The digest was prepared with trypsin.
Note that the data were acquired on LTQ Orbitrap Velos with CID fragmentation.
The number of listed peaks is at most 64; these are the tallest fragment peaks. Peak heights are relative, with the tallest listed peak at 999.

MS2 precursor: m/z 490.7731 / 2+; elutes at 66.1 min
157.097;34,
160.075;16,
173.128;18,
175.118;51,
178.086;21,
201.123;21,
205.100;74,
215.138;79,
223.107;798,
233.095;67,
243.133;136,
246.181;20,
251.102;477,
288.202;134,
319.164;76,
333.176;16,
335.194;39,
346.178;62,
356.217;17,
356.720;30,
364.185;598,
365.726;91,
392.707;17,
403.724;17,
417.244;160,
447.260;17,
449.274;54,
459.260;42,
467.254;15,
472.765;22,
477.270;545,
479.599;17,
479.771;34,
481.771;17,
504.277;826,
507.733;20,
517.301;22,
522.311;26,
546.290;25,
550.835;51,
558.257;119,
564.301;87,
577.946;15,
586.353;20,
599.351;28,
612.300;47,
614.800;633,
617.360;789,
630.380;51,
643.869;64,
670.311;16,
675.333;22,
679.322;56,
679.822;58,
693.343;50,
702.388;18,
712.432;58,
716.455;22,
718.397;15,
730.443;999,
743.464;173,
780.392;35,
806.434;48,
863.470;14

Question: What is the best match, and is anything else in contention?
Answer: {"SYLLSELR": "firm"}

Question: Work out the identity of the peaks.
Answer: 175.118 (y1) | 288.202 (y2) | 417.244 (y3) | 504.277 (y4) | 617.360 (y5) | 730.443 (y6) | 365.726 (y6^2+) | 447.260 (y7^2+) | 251.102 (b2) | 364.185 (b3) | 477.270 (b4) | 564.301 (b5) | 693.343 (b6) | 806.434 (b7) | 599.351 (y5-H2O) | 712.432 (y6-H2O) | 356.720 (y6-H2O^2+) | 233.095 (b2-H2O) | 346.178 (b3-H2O) | 459.260 (b4-H2O) | 546.290 (b5-H2O) | 675.333 (b6-H2O) | 223.107 (a2) | 449.274 (a4) | 481.771 (parent-H2O^2+) | 173.128 (internal LS-CO) | 201.123 (internal LS) | 215.138 (internal EL-CO) | 243.133 (internal EL)

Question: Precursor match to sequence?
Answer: Calculated m/z: 490.7742; error: -2.2 ppm.

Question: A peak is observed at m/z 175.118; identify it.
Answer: m/z 175.118 is identified as y1, representing the last residue (R), charge 1+.

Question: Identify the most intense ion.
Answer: Assignment for m/z 730.443: y6, i.e. the last 6 residues (LLSELR), charge 1+.

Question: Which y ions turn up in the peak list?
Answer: y1, y2, y3, y4, y5, y6 and y7.